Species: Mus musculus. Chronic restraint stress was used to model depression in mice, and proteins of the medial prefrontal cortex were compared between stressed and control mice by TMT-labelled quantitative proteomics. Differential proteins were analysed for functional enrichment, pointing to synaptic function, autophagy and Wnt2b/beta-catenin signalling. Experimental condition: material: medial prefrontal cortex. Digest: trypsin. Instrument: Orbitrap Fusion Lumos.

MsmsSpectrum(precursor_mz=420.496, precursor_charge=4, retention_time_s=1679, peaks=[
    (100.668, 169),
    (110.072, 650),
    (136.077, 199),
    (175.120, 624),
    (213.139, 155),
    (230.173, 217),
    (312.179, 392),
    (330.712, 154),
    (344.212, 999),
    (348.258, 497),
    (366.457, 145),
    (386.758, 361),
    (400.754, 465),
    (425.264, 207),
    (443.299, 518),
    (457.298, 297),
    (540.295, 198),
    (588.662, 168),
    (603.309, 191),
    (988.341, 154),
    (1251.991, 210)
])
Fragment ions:
m/z 175.120: y1 +R
m/z 312.179: y2 +H
m/z 425.264: y3 +L
m/z 213.139: y3++
m/z 540.295: y4 +D
m/z 344.212: b3++ +(+304.21)-RPE
m/z 400.754: b4++ +L
m/z 457.298: b5++ +I
m/z 110.072: imm H
Putative peptide: (+304.21)-RPELIPEDLHR
How sure: 0.99
Also possible: none
Chemical formula: C68[13C]7H124N20[15N]2O21
Calculated monoisotopic mass: 1677.9487 Da
Matched intensity: 57%
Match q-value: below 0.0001
Order taken from the database: R1-E3, P6-E7